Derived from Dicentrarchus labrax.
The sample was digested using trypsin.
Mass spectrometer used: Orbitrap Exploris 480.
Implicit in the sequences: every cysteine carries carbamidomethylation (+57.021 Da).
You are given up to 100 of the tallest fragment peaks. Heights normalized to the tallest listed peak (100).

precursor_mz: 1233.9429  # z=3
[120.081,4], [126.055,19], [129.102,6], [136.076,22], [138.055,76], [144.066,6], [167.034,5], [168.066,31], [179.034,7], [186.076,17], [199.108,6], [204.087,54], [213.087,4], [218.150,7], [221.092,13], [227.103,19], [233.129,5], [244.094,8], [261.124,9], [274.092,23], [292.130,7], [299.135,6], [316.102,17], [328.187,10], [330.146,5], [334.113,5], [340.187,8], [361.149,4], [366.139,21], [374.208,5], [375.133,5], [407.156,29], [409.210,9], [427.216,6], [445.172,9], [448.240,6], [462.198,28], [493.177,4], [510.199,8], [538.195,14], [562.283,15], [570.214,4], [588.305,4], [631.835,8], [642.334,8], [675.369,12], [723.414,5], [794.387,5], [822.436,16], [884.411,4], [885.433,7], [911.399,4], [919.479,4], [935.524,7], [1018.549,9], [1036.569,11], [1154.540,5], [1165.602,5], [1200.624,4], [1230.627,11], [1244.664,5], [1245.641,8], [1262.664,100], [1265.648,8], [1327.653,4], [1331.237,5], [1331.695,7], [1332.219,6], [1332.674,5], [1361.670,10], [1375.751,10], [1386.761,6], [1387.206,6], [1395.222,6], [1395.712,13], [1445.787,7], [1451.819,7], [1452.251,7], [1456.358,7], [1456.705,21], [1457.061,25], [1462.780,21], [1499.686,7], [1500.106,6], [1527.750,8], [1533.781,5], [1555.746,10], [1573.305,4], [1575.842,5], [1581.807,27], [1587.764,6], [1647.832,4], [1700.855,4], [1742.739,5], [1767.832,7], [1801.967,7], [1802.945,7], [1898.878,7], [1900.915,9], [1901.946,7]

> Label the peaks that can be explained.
[(1262.66, "y11"), (407.16, "b4"), (1581.81, "y27^2"), (136.08, "imm. Y"), (1462.78, "y13"), (822.44, "y7"), (562.28, "y5"), (538.20, "b5"), (221.09, "b2"), (1395.71, "y24^2 M+1"), (675.37, "y6"), (1036.57, "y9"), (1555.75, "b13"), (1375.75, "y12"), (1018.55, "y9-H2O"), (340.19, "internal PEI"), (1265.65, "y22-NH3^2"), (510.20, "a5"), (244.09, "internal GAD"), (631.84, "y11^2"), (1527.75, "a13"), (1245.64, "y11-NH3"), (1801.97, "y16"), (1898.88, "b16"), (935.52, "y8"), (292.13, "b3"), (218.15, "y2"), (1767.83, "b15"), (1395.22, "y24^2"), (129.10, "y1-H2O"), (448.24, "y4"), (427.22, "internal PEIS"), (1154.54, "b20-NH3^2"), (375.13, "internal GADM"), (1165.60, "y10"), (374.21, "internal PYI"), (1244.66, "y11-H2O"), (884.41, "b15^2"), (120.08, "imm. F"), (1573.31, "y27-NH3^2"), (911.40, "b8"), (1200.62, "y21^2"), (588.31, "internal PETLF")]

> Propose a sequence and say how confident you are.
YGADMPYIQNFRVPDMPEISLPETLFLNTEAK (prob. 99%)

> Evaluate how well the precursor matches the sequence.
The theoretical m/z is 1233.9406, which gives an error of +1.8 ppm.

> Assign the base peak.
The peak at m/z 1262.664 comes from y11, that is, the last 11 residues (PETLFLNTEAK), charge 1+.

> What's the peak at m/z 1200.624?
Ion: y21^2. m/z: 1200.624. Corresponds to the last 21 residues (RVPDMPEISLPETLFLNTEAK), charge 2+.

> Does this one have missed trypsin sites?
Count: 1. Location: after R12.